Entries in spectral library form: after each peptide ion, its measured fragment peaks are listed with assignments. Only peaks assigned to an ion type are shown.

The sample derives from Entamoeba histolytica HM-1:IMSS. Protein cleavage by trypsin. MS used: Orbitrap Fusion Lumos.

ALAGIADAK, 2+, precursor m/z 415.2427
  m/z = 88.039, rel = 49, id = immonium D
  m/z = 129.102, rel = 166, id = y1-H2O
  m/z = 130.086, rel = 68, id = y1-NH3
  m/z = 147.113, rel = 155, id = y1
  m/z = 157.133, rel = 999, id = a2
  m/z = 171.112, rel = 61, id = internal-GI
  m/z = 185.128, rel = 424, id = b2
  m/z = 200.139, rel = 260, id = y2-H2O
  m/z = 218.150, rel = 232, id = y2
  m/z = 242.150, rel = 83, id = internal-LAG
  m/z = 313.187, rel = 54, id = b4
  m/z = 333.176, rel = 104, id = y3
  m/z = 404.214, rel = 196, id = y4
  m/z = 517.298, rel = 61, id = y5
  m/z = 574.318, rel = 314, id = y6
  m/z = 645.355, rel = 713, id = y7
Posterior probability: 0.99